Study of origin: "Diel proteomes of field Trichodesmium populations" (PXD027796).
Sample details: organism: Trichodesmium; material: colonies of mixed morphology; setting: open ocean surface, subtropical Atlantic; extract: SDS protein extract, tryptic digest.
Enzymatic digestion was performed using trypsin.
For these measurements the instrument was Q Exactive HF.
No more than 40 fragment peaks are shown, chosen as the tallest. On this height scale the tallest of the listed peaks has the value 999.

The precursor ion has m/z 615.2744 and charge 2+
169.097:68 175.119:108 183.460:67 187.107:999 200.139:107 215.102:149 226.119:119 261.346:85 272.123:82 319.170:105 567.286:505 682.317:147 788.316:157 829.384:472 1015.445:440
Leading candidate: DVGEFDFTSGR (secure)
Chemical formula: C53H76N14O20 | Matched intensity: 83% | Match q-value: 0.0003 | Order not fixed by the main ion series: D1-V2, F7-T8, S9-G10
Explained peaks:
169.097 68 unassigned
175.119 108 y1
183.460 67 unassigned
187.107 999 a2
200.139 107 unassigned
215.102 149 b2
226.119 119 unassigned
261.346 85 unassigned
272.123 82 b3
319.170 105 y3
567.286 505 y5
682.317 147 y6
788.316 157 unassigned
829.384 472 y7
1015.445 440 y9